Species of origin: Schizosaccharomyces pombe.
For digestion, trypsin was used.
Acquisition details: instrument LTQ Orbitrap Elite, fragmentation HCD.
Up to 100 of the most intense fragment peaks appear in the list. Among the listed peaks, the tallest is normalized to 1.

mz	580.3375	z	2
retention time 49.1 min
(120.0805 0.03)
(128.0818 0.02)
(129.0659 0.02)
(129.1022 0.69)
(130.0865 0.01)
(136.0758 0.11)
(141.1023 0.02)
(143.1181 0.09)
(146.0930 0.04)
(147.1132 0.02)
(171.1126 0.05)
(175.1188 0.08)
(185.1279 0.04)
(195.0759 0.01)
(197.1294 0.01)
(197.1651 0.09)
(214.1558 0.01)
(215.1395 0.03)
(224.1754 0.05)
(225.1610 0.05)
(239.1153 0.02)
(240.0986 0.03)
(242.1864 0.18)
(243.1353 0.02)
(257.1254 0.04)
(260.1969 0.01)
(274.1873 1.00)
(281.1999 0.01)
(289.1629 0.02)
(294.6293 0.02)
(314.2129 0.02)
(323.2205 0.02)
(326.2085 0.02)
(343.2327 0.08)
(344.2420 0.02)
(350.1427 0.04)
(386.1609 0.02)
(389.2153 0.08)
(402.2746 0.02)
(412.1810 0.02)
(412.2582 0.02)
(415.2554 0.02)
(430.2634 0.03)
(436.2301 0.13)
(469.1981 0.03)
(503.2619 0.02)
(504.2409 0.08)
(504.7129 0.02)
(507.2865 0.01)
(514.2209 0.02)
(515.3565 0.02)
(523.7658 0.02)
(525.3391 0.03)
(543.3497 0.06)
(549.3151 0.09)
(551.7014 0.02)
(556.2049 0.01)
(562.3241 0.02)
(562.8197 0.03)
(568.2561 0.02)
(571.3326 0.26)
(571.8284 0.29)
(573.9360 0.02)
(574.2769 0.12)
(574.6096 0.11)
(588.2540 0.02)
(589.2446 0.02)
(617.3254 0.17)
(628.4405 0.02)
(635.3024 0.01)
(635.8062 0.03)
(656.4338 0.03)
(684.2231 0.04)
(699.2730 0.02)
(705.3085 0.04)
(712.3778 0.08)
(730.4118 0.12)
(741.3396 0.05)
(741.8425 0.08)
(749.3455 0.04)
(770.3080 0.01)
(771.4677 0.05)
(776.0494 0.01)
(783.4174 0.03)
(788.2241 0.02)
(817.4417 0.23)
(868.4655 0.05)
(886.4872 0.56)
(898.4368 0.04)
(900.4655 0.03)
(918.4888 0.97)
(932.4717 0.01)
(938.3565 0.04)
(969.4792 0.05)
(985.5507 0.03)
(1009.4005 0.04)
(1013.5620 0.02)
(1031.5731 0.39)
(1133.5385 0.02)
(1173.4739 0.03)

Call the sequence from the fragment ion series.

Precursor m/z = 580.3375, charge = 2+, neutral mass = 1158.660 Da.

Beginning at water plus a proton (19.018), read the y ions from the C-terminus:
y1 175.1188: +156.1010 = R
y2 274.1873: +99.0685 = V
y3 389.2153: +115.0280 = D
y4 504.2409: +115.0256 = D
y5 617.3254: +113.0845 = L/I
y6 730.4118: +113.0864 = L/I
y7 817.4417: +87.0299 = S
y8 918.4888: +101.0471 = T
y9 1031.5731: +113.0843 = L/I
From the last y ion up to MH+: 128.09 = K

The b ions, taken from the N-terminus, build up from a proton (1.007):
b2 242.1864: +241.1791 = possibly K + L/I
b3 343.2327: +101.0463 = T
b4 430.2634: +87.0307 = S
b5 543.3497: +113.0863 = L/I
b6 656.4338: +113.0841 = L/I
b7 771.4677: +115.0339 = D
b8 886.4872: +115.0195 = D
b9 985.5507: +99.0635 = V
Difference between MH+ less water and the last b ion: 156.11 = R

We match the spectrum to KLTSLLDDVR, calculated mass 1158.661 Da. The mass differences alone cannot distinguish L from I.

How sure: near certain, 99%
Interpreted peaks: 175.1188 is y1+, 197.1294 is int(LT-H2O), 215.1395 is int(LT), 224.1754 is b2-H2O+, 225.1610 is b2-NH3+, 242.1864 is b2+, 274.1873 is y2+, 326.2085 is b3-NH3+, 343.2327 is b3+, 389.2153 is y3+, 412.2582 is b4-H2O+, 415.2554 is int(LTSL), 430.2634 is b4+, 504.2409 is y4+, 507.2865 is y9-H2O++, 515.3565 is a5+, 525.3391 is b5-H2O+, 543.3497 is b5+, 571.3326 is precursor-H2O++, 571.8284 is precursor-NH3++, 617.3254 is y5+, 628.4405 is a6+, 656.4338 is b6+, 730.4118 is y6+, 771.4677 is b7+, 817.4417 is y7+, 886.4872 is b8+, 918.4888 is y8+, 985.5507 is b9+, 1013.5620 is y9-H2O+, 1031.5731 is y9+